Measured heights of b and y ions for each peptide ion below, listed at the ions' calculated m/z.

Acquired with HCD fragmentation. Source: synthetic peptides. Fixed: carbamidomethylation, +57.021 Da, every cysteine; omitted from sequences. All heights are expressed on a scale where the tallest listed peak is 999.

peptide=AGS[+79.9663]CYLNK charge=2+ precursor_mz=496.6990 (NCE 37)
Masse 261.156, Int. 999 <y2>
Masse 147.113, Int. 559 <y1>
Masse 374.240, Int. 529 <y3>
Masse 537.303, Int. 430 <y4>
Masse 129.066, Int. 230 <b2>
Masse 697.334, Int. 150 <y5>
Masse 296.064, Int. 50 <b3>
Masse 349.171, Int. 20 <y5++>
Masse 864.332, Int. 20 <y6>

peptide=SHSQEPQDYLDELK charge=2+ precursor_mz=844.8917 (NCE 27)
Masse 225.098, Int. 999 <b2>
Masse 1120.552, Int. 859 <y9>
Masse 1464.685, Int. 689 <y12>
Masse 569.231, Int. 579 <b5>
Masse 312.130, Int. 230 <b3>
Masse 1249.595, Int. 200 <y10>
Masse 780.414, Int. 170 <y6>
Masse 801.376, Int. 160 <y13++>
Masse 440.189, Int. 140 <b4>
Masse 1377.653, Int. 140 <y11>
Masse 260.197, Int. 130 <y2>
Masse 1429.587, Int. 130 <b12>
Masse 909.370, Int. 110 <b8>
Masse 504.266, Int. 100 <y4>
Masse 147.113, Int. 90 <y1>
Masse 389.239, Int. 90 <y3>
Masse 1300.544, Int. 80 <b11>
Masse 617.350, Int. 60 <y5>
Masse 715.297, Int. 60 <b12++>
Masse 895.441, Int. 60 <y7>
Masse 1072.433, Int. 60 <b9>
Masse 1185.517, Int. 60 <b10>
Masse 1542.671, Int. 60 <b13>
Masse 794.343, Int. 40 <b7>
Masse 650.776, Int. 30 <b11++>
Masse 593.262, Int. 20 <b10++>
Masse 771.839, Int. 20 <b13++>
Masse 536.720, Int. 10 <b9++>

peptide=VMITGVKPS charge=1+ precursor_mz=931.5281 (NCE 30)
Masse 502.269, Int. 999 <b5>
Masse 331.198, Int. 889 <y3>
Masse 601.338, Int. 689 <b6>
Masse 231.116, Int. 559 <b2>
Masse 344.200, Int. 290 <b3>
Masse 203.103, Int. 280 <y2>
Masse 588.335, Int. 220 <y6>
Masse 445.248, Int. 210 <b4>
Masse 826.486, Int. 170 <b8>
Masse 487.287, Int. 160 <y5>
Masse 729.433, Int. 90 <b7>
Masse 701.419, Int. 70 <y7>
Masse 430.266, Int. 40 <y4>

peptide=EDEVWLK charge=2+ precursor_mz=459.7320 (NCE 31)
Masse 446.276, Int. 999 <y3>
Masse 260.197, Int. 729 <y2>
Masse 147.113, Int. 679 <y1>
Masse 674.387, Int. 450 <y5>
Masse 545.345, Int. 370 <y4>
Masse 245.077, Int. 110 <b2>
Masse 789.414, Int. 110 <y6>
Masse 273.176, Int. 40 <y4++>
Masse 374.119, Int. 40 <b3>

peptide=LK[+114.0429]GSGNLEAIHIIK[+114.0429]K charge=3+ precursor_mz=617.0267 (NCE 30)
Masse 747.425, Int. 999 <y13++>
Masse 752.478, Int. 310 <y5>
Masse 615.419, Int. 190 <y4>
Masse 376.742, Int. 180 <y5++>
Masse 502.335, Int. 180 <y3>
Masse 617.831, Int. 170 <b11++>
Masse 356.229, Int. 150 <b2>
Masse 389.251, Int. 150 <y2>
Masse 718.915, Int. 140 <y12++>
Masse 936.599, Int. 120 <y7>
Masse 868.494, Int. 110 <y14++>
Masse 984.511, Int. 110 <b9>
Masse 147.113, Int. 100 <y1>
Masse 671.347, Int. 100 <b6>
Masse 1065.641, Int. 100 <y8>
Masse 675.399, Int. 90 <y11++>
Masse 865.562, Int. 80 <y6>
Masse 468.803, Int. 70 <y7++>
Masse 674.373, Int. 70 <b12++>
Masse 784.431, Int. 60 <b7>
Masse 457.241, Int. 50 <b8++>
Masse 1097.595, Int. 50 <b10>
Masse 433.285, Int. 40 <y6++>
Masse 492.759, Int. 40 <b9++>
Masse 730.915, Int. 40 <b13++>
Masse 392.719, Int. 30 <b7++>
Masse 589.866, Int. 30 <y9++>
Masse 646.888, Int. 30 <y10++>
Masse 913.474, Int. 30 <b8>
Masse 413.251, Int. 20 <b3>
Masse 533.324, Int. 20 <y8++>
Masse 851.984, Int. 20 <b14++>
Masse 1178.726, Int. 20 <y9>
Masse 1347.738, Int. 20 <b12>

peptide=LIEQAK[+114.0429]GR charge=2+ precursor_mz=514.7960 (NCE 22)
Masse 802.417, Int. 999 <y6>
Masse 227.175, Int. 470 <b2>
Masse 401.712, Int. 450 <y6++>
Masse 673.374, Int. 300 <y5>
Masse 545.315, Int. 240 <y4>
Masse 458.254, Int. 160 <y7++>
Masse 474.278, Int. 150 <y3>
Masse 356.218, Int. 130 <b3>
Masse 232.140, Int. 120 <y2>
Masse 797.452, Int. 100 <b6>
Masse 555.314, Int. 80 <b5>
Masse 484.277, Int. 50 <b4>
Masse 175.119, Int. 30 <y1>

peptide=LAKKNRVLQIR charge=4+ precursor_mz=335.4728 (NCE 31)
Masse 513.830, Int. 999 <y8++>
Masse 409.267, Int. 270 <y10+++>
Masse 449.783, Int. 200 <y7++>
Masse 175.119, Int. 180 <y1>
Masse 577.878, Int. 110 <y9++>
Masse 385.588, Int. 100 <y9+++>
Masse 288.203, Int. 80 <y2>
Masse 416.262, Int. 70 <y3>
Masse 185.128, Int. 40 <b2>
Masse 529.346, Int. 40 <y4>
Masse 405.769, Int. 30 <b7++>
Masse 628.414, Int. 30 <y5>
Masse 392.761, Int. 20 <y6++>
Masse 356.235, Int. 10 <b6++>

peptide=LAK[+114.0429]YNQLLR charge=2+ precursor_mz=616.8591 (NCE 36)
Masse 806.452, Int. 999 <y6>
Masse 643.389, Int. 410 <y5>
Masse 1048.590, Int. 290 <y7>
Masse 175.119, Int. 260 <y1>
Masse 427.266, Int. 200 <b3>
Masse 1119.627, Int. 180 <y8>
Masse 288.203, Int. 120 <y2>
Masse 401.287, Int. 90 <y3>
Masse 529.346, Int. 90 <y4>
Masse 524.799, Int. 60 <y7++>
Masse 185.128, Int. 40 <b2>

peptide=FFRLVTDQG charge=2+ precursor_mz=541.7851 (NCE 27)
Masse 663.398, Int. 999 <b5>
Masse 879.472, Int. 899 <b7>
Masse 764.445, Int. 579 <b6>
Masse 440.240, Int. 360 <b7++>
Masse 204.098, Int. 260 <y2>
Masse 451.245, Int. 140 <b3>
Masse 564.329, Int. 120 <b4>
Masse 788.426, Int. 110 <y7>
Masse 420.173, Int. 100 <y4>
Masse 504.269, Int. 100 <b8++>
Masse 319.125, Int. 90 <y3>
Masse 295.144, Int. 70 <b2>
Masse 382.726, Int. 60 <b6++>
Masse 332.202, Int. 40 <b5++>
Masse 935.495, Int. 40 <y8>
Masse 519.241, Int. 20 <y5>

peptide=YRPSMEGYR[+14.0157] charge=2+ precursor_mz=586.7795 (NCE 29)
Masse 853.387, Int. 999 <y7>
Masse 320.172, Int. 300 <b2>
Masse 984.424, Int. 180 <b8>
Masse 189.135, Int. 170 <y1>
Masse 427.197, Int. 160 <y7++>
Masse 409.219, Int. 140 <y3>
Masse 764.340, Int. 130 <b6>
Masse 821.361, Int. 40 <b7>
Masse 505.248, Int. 20 <y8++>

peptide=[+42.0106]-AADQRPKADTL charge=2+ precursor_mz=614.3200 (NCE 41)
Masse 584.279, Int. 999 <b5>
Masse 233.150, Int. 929 <y2>
Masse 185.092, Int. 889 <b2>
Masse 132.102, Int. 589 <y1>
Masse 928.521, Int. 490 <y8>
Masse 995.490, Int. 450 <b9>
Masse 809.426, Int. 380 <b7>
Masse 300.119, Int. 320 <b3>
Masse 644.361, Int. 270 <y6>
Masse 498.249, Int. 240 <b9++>
Masse 1043.548, Int. 240 <y9>
Masse 1114.585, Int. 220 <y10>
Masse 440.735, Int. 180 <b8++>
Masse 800.462, Int. 170 <y7>
Masse 880.464, Int. 160 <b8>
Masse 547.309, Int. 140 <y5>
Masse 557.796, Int. 90 <y10++>
Masse 1096.538, Int. 80 <b10>
Masse 464.764, Int. 70 <y8++>

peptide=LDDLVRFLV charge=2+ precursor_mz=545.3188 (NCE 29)
Masse 861.519, Int. 999 <y7>
Masse 976.546, Int. 759 <y8>
Masse 344.145, Int. 679 <b3>
Masse 633.408, Int. 669 <y5>
Masse 229.118, Int. 440 <b2>
Masse 859.467, Int. 310 <b7>
Masse 534.340, Int. 290 <y4>
Masse 746.492, Int. 280 <y6>
Masse 972.551, Int. 210 <b8>
Masse 712.399, Int. 170 <b6>
Masse 118.086, Int. 150 <y1>
Masse 356.703, Int. 130 <b6++>

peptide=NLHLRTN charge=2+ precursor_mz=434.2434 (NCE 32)
Masse 640.353, Int. 999 <y5>
Masse 503.294, Int. 769 <y4>
Masse 320.680, Int. 749 <y5++>
Masse 390.210, Int. 180 <y3>
Masse 377.222, Int. 130 <y6++>
Masse 365.193, Int. 120 <b3>
Masse 228.134, Int. 60 <b2>
Masse 133.061, Int. 40 <y1>
Masse 753.437, Int. 40 <y6>
Masse 234.108, Int. 30 <y2>
Masse 317.693, Int. 30 <b5++>
Masse 368.217, Int. 30 <b6++>
Masse 252.150, Int. 20 <y4++>